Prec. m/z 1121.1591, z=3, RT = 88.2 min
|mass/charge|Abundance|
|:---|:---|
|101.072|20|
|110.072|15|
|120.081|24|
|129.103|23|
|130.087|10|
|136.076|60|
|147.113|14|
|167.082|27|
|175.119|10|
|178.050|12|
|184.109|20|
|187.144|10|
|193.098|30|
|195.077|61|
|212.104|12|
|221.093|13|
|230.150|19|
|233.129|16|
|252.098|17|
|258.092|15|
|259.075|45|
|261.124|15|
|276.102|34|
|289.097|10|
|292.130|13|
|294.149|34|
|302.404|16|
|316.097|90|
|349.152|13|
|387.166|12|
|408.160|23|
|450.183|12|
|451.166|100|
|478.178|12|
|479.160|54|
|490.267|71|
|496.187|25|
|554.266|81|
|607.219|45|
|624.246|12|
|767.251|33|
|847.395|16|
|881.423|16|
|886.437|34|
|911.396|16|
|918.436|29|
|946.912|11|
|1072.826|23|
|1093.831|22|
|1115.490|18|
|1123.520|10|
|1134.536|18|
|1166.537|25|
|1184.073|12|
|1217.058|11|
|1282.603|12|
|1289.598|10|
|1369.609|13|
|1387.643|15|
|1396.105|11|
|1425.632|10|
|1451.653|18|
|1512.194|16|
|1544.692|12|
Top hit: QM(+15.99)GYQC(+57.02)FVSFFDLRDPSQIDNNEPYM(+15.99)K
Conf.: 90%
Not ruled out: n/a
Modified residues: oxidation on M2, carbamidomethylation on C6 and oxidation on M26
Molecular formula: C147H213N37O48S3
Calculated monoisotopic mass: 3360.4526 Da
Precursor mass error: +0.9 ppm
Explained intensity: 70%
Cleavages seen: 11 of 26
Protein: Eukaryotic translation initiation factor 3 subunit I (EIF3I, Q13347)
Residues: 115-141
Taxon: Homo sapiens
Precursor neutral mass: 3360.455 Da
Peaks accounted for: a1 (101.072); imm F (120.081); y1-18 (129.103); y1-17 (130.087); imm Y (136.076); y1 (147.113); internal GY-28 (193.098); b2-64 (212.104); internal GY (221.093); y2-64 (230.150); internal PY-28 (233.129); b2-18 (258.092); b2-17 (259.075); internal PY (261.124); b2 (276.102); internal QC(+57.02) (289.097); internal YQ (292.130); y2 (294.149); b3-17 (316.097); internal GYQ (349.152); internal PYM(+15.99) (408.160); b4-18 (478.178); b4-17 (479.160); y4-64 (490.267); b4 (496.187); y4 (554.266); b5-17 (607.219); b5 (624.246); b6-17 (767.251); y7-64 (847.395); y15-64^2+ (886.437); y7 (911.396); y15^2+ (918.436); b15-18^2+ (946.912); precursor-17^3+ (1115.490); y19-64^2+ (1134.536); y19^2+ (1166.537); y21^2+ (1289.598); y22^2+ (1369.609); b23-17^2+ (1396.105); y12 (1451.653)

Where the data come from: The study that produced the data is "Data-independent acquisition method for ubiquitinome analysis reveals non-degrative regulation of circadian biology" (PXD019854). Species sampled: Homo sapiens. Protein cleavage by trypsin. Instrument used: Q Exactive. Fragmentation used: HCD.